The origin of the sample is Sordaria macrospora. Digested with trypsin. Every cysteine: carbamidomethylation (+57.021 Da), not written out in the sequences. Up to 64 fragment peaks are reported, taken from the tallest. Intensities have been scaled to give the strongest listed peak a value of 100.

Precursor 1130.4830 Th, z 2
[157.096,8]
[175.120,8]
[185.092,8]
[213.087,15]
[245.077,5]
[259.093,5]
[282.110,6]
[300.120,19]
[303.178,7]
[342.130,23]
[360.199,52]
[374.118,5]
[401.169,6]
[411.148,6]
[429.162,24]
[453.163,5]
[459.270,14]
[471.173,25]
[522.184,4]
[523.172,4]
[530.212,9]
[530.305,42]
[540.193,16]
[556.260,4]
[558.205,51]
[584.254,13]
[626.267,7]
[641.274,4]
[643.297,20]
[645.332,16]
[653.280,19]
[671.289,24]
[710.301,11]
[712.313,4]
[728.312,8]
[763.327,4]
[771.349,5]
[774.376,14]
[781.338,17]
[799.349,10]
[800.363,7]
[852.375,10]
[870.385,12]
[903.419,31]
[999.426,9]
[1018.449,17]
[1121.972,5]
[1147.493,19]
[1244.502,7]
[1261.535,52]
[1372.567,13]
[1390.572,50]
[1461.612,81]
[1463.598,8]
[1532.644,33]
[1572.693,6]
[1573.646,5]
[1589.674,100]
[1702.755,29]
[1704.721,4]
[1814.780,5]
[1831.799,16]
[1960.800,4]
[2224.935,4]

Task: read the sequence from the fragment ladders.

The precursor m/z of 1130.4830 at charge 2+ translates to a neutral mass of 2258.951 Da.

y ions: C-terminus first, starting mass water plus a proton (19.018):
y1 175.120: +156.102 = R
y 303.178: +128.058 = a gap consistent with Q, or A + G
y 360.199: +57.021 = G
y 459.270: +99.071 = V
y 530.305: +71.035 = A
y 645.332: +115.027 = D
y 774.376: +129.044 = E
y 903.419: +129.043 = E
y 1018.449: +115.030 = D
y 1147.493: +129.044 = E
y 1261.535: +114.042 = N
y 1390.572: +129.037 = E
y 1461.612: +71.040 = A
y 1532.644: +71.032 = A
y 1589.674: +57.030 = G
y 1702.755: +113.081 = L/I
y 1831.799: +129.044 = E
Gap between the last y ion and the whole peptide (MH+): 428.16 = a gap, left open

b series, read from the N-terminus, starting from a proton (1.007):
b2 185.092: +184.085 = a gap consistent with P + S
b3 300.120: +115.028 = D
b4 429.162: +129.042 = E
b5 558.205: +129.043 = E
b6 671.289: +113.084 = L/I
b7 728.312: +57.023 = G
b8 799.349: +71.037 = A
b9 870.385: +71.036 = A
b10 999.426: +129.041 = E

These singly charged ions give only part of the sequence: [184.085 Da]DEELGAAENEDEEDAVG[128.058 Da]R. L stands for leucine or isoleucine, which have the same mass.

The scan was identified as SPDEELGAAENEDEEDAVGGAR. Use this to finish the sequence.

Gap 184.085 -> SP (184.085)
Gap 128.058 -> GA (128.059)
The whole peptide comes to 2258.941 Da, against 2258.951 measured.

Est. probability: 0.99
Assignments: [(157.10, "a2"), (175.12, "y1"), (185.09, "b2"), (213.09, "int(PD)"), (245.08, "int(DE)"), (259.09, "int(EE)"), (282.11, "b3-H2O"), (300.12, "b3"), (303.18, "y3"), (342.13, "int(PDE)"), (360.20, "y4"), (374.12, "int(DEE)"), (401.17, "a4"), (411.15, "b4-H2O"), (429.16, "b4"), (459.27, "y5"), (471.17, "int(PDEE)"), (530.21, "a5"), (530.31, "y6"), (540.19, "b5-H2O"), (558.21, "b5"), (584.25, "int(PDEEL)"), (643.30, "a6"), (645.33, "y7"), (653.28, "b6-H2O"), (671.29, "b6"), (710.30, "b7-H2O"), (728.31, "b7"), (771.35, "a8"), (774.38, "y8"), (781.34, "b8-H2O"), (799.35, "b8"), (852.38, "b9-H2O"), (870.39, "b9"), (903.42, "y9"), (999.43, "b10"), (1018.45, "y10"), (1121.97, "precursor-NH3++"), (1147.49, "y11"), (1244.50, "y12-NH3"), (1261.54, "y12"), (1372.57, "y13-H2O"), (1390.57, "y13"), (1461.61, "y14"), (1532.64, "y15"), (1589.67, "y16"), (1702.76, "y17"), (1814.78, "y18-NH3"), (1831.80, "y18")]